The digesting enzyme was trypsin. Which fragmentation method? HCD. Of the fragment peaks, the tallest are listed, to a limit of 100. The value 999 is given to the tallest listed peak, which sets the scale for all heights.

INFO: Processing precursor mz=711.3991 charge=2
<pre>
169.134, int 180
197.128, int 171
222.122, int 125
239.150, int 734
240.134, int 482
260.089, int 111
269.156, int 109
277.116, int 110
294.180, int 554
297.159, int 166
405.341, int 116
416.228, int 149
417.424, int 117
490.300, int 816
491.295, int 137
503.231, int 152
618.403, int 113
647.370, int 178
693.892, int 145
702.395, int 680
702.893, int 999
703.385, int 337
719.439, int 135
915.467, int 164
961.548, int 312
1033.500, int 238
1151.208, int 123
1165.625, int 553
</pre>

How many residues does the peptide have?
Residues: 13.

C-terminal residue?
Lysine, symbol K.

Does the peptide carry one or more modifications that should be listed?
No.

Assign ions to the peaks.
y2 +FK (294.180); y4 +PV (490.300); y5 +K (618.403); y6 +T (719.439); y9 +GGQ (961.548); y11 +GF (1165.625); y12 2+ +K (647.370); b2-H2O (239.150); b2-NH3 (240.134); b3-NH3 (297.159); b9-NH3 (915.467); p-H2O 2+ (702.395); p-NH3 2+ (702.893); int(PV-CO) (169.134); int(PV) (197.128)

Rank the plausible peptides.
{"QKGFGGQTKPVFK": 0.99}

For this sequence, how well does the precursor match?
Referenced to the computed m/z of 711.3986, the error is +0.7 ppm.

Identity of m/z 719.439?
You are looking at y6 at m/z 719.439, which corresponds to the last 6 residues (TKPVFK), charge 1+.

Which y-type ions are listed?
y2, y4, y5, y6, y9, y11 and y12.